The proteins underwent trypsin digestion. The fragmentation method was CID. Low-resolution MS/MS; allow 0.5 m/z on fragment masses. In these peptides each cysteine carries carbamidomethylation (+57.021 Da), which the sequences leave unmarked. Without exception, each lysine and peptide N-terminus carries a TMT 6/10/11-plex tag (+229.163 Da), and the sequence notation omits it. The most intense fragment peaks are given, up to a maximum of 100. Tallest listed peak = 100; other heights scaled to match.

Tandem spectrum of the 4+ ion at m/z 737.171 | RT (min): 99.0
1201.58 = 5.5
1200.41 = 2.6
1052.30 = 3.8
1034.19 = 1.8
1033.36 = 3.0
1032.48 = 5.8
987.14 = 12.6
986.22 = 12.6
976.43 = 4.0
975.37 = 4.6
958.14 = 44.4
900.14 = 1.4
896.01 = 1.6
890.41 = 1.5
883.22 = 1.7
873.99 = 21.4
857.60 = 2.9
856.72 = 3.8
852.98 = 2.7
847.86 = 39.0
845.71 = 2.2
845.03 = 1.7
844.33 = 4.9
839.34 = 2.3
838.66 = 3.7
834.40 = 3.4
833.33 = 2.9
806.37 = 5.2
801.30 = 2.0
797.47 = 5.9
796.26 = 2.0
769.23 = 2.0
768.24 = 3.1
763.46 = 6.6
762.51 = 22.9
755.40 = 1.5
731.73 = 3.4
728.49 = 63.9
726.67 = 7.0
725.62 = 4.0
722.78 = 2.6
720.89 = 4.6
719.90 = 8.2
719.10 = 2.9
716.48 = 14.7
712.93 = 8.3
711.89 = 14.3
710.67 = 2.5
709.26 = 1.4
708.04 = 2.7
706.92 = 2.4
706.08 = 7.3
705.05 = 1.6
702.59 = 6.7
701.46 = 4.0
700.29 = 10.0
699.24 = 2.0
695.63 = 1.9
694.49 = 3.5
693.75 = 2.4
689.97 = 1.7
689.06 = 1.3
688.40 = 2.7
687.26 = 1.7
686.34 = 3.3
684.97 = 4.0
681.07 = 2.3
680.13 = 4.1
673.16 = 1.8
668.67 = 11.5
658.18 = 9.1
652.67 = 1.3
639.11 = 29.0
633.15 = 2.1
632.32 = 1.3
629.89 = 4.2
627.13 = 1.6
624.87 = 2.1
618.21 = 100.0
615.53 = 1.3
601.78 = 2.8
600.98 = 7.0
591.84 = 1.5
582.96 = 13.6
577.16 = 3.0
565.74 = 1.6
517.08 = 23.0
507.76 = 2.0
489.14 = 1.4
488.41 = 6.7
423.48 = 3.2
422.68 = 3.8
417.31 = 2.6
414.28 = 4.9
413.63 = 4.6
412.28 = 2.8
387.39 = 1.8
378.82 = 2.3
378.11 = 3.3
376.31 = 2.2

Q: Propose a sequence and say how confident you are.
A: SLNAASAMGPAPLLSTPPSRPPQVK [0.99]

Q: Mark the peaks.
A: 376.31 is y1 | 412.28 is b2-H2O | 517.08 is b9^2 | 582.96 is y14^3 | 618.21 is y9^2 | 639.11 is y16^3 | 668.67 is y10^2 | 686.34 is b5 | 687.26 is b5 13C | 700.29 is y4 | 701.46 is y4 13C | 711.89 is y11^2 | 762.51 is b14^2 | 797.47 is y5 | 844.33 is b7 | 847.86 is b16-H2O^2 | 873.99 is y14^2 | 975.37 is b8 | 986.22 is y17^2 | 1032.48 is b9 | 1033.36 is b9 13C

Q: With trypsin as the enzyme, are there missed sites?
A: The peptide contains none.

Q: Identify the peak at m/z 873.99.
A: The peak at m/z 873.99 belongs to y14^2, i.e. the last 14 residues (PLLSTPPSRPPQVK), charge 2+.

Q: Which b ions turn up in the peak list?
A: b5, b7, b8, b9 and b14.

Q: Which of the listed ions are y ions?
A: y1, y4, y5, y9, y10, y11, y14, y16 and y17.